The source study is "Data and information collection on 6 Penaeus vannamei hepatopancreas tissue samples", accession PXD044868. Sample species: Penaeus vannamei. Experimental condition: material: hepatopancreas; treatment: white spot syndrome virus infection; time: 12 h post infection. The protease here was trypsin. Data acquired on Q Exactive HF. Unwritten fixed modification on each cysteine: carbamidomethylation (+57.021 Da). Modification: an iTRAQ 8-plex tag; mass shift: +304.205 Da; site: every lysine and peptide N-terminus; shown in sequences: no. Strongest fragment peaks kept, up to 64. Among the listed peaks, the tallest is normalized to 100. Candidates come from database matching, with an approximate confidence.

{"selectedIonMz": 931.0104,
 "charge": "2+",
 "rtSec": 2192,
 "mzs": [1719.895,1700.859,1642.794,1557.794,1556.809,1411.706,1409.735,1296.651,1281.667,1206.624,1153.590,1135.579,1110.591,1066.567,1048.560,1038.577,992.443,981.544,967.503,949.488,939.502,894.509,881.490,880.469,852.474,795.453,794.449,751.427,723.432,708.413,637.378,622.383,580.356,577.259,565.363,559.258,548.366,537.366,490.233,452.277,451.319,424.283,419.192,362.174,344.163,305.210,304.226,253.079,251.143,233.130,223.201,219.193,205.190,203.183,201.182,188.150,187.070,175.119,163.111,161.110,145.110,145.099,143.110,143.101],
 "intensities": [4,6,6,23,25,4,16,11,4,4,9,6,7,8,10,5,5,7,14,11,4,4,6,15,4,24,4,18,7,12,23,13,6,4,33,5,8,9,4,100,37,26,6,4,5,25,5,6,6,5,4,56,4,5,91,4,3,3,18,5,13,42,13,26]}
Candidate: FIGEESVSAGEK
Est. probability: 99%
Runners-up: -
Molecular formula: C68[13C]14H133N19[15N]2O27
Protein: Inositol-1-monophosphatase (C7M84_008321, A0A3R7M590)
Protein positions: 68-79
Taxon: Penaeus vannamei
Neutral mass: 1860.006 Da
Fragment ions:
| m/z | ion |
|---|---|
| 451.319 | y1 |
| 580.356 | y2 |
| 637.378 | y3 |
| 708.413 | y4 |
| 795.453 | y5 |
| 894.509 | y6 |
| 981.544 | y7 |
| 1110.591 | y8 |
| 1296.651 | y10 |
| 1409.735 | y11 |
| 452.277 | b1 |
| 565.363 | b2 |
| 622.383 | b3 |
| 751.427 | b4 |
| 880.469 | b5 |
| 967.503 | b6 |
| 1066.567 | b7 |
| 1153.590 | b8 |
| 1281.667 | b10 |
| 949.488 | b6-H2O |
| 1048.560 | b7-H2O |
| 1135.579 | b8-H2O |
| 1206.624 | b9-H2O |
| 424.283 | a1 |
| 537.366 | a2 |
| 723.432 | a4 |
| 852.474 | a5 |
| 939.502 | a6 |
| 1038.577 | a7 |
| 187.070 | int. GE |
| 305.210 | cleaved tag |